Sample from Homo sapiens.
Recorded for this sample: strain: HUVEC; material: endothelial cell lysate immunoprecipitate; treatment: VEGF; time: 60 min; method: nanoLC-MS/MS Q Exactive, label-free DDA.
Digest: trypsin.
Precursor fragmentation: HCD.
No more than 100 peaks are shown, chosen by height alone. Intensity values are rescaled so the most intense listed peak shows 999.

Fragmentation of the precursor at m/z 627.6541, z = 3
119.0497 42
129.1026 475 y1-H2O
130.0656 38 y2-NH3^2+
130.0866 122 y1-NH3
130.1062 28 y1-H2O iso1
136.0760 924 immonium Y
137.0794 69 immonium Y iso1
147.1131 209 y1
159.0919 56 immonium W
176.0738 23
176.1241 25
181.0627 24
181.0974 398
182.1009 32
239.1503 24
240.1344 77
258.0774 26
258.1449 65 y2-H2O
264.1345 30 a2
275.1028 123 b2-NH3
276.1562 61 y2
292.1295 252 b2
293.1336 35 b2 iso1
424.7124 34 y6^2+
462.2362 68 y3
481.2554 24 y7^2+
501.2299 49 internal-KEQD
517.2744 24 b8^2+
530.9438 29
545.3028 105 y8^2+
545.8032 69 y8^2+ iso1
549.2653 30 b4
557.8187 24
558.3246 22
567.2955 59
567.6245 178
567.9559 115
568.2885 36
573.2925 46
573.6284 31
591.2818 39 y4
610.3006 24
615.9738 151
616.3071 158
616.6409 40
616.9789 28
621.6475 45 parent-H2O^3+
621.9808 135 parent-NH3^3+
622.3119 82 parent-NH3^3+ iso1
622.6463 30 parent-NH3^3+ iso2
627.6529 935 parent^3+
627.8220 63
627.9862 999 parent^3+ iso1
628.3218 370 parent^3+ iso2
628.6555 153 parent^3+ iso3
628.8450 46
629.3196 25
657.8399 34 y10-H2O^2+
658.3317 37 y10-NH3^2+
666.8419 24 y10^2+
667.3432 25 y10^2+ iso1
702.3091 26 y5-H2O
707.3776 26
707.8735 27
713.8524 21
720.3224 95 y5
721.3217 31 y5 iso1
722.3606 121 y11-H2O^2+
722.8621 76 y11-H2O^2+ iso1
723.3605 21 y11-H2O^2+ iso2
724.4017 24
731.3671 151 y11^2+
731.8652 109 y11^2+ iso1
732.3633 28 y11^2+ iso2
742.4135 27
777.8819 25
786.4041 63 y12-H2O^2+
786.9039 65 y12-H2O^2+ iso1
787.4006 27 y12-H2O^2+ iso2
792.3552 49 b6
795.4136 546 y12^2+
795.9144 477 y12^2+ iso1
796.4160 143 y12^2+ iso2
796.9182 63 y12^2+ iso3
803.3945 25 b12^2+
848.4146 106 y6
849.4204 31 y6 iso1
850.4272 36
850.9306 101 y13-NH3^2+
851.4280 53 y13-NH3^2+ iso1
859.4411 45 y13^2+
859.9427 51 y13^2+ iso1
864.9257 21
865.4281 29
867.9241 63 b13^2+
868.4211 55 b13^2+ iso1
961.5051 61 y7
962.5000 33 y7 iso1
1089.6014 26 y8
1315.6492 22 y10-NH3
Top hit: YQKEQDKLKEEWEK (confidence 99%)
Chemical formula: C84H129N21O28 | Theoretical neutral mass: 1879.9316 Da | Precursor error: +4.7 ppm | Share of listed intensity explained: 81% | Cleavages seen: 12 of 13 | Protein's organism: Homo sapiens | Measured neutral mass: 1879.940 Da | Order not shown by the fragments: Q5-D6